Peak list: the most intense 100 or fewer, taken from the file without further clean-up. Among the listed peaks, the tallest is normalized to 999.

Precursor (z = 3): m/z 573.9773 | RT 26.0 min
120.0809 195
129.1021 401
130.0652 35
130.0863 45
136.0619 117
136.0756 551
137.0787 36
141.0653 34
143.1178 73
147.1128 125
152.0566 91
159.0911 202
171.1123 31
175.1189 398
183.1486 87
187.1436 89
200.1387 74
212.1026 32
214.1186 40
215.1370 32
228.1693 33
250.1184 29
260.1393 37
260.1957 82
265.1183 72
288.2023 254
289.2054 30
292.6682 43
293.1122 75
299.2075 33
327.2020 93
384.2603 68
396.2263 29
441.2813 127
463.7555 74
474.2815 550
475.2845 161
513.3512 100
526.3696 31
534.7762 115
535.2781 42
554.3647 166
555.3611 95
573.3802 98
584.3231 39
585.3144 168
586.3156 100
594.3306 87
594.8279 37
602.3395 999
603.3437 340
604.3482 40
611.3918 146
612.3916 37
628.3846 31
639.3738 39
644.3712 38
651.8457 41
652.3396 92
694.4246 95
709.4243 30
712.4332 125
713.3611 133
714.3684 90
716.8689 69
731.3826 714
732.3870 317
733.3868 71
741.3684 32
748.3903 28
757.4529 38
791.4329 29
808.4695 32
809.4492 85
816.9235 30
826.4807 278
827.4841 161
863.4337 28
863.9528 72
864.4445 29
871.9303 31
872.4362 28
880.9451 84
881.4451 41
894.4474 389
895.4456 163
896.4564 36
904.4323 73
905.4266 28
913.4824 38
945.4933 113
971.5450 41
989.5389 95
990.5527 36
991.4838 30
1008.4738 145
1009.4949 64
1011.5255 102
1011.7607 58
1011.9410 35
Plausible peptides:
1) KVGVGLGTNYEQWLR (0.99)
Modified residues: none | Mass error: -0.2 ppm | Intensity explained: 65% | Bonds covered: 12 of 14 | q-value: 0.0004 | Observed mass: 1718.910 Da
Annotated peaks: 602.34 -> y4 | 731.38 -> y5 | 136.08 -> immonium Y | 474.28 -> y3 | 175.12 -> y1 | 894.45 -> y6 | 603.34 -> y4 M+1 | 732.39 -> y5 M+1 | 826.48 -> b9 | 288.20 -> y2 | 159.09 -> immonium W | 585.31 -> y4-NH3 | 554.36 -> b6 | 895.45 -> y6 M+1 | 827.48 -> b9 M+1 | 475.28 -> y3 M+1 | 611.39 -> b7 | 441.28 -> b5 | 712.43 -> b8 | 586.32 -> y4-NH3 M+1 | 694.42 -> b8-H2O | 989.54 -> b10 | 327.20 -> internal GVGL | 809.45 -> b9-NH3 | 293.11 -> internal YE | 143.12 -> internal GL-CO | 265.12 -> internal YE-CO | 733.39 -> y5 M+2 | 716.87 -> b13++ | 384.26 -> b4 | 214.12 -> internal GVG | 604.35 -> y4 M+2 | 612.39 -> b7 M+1 | 896.46 -> y6 M+2 | 137.08 -> immonium Y M+1 | 228.17 -> b2 | 808.47 -> b9-H2O | 526.37 -> a6 | 171.11 -> internal GL | 289.21 -> y2 M+1

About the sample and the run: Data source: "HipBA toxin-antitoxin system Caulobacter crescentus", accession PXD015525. organism=Caulobacter vibrioides NA1000. The digest was prepared with trypsin. Fragmentation by HCD; spectra measured on Q Exactive.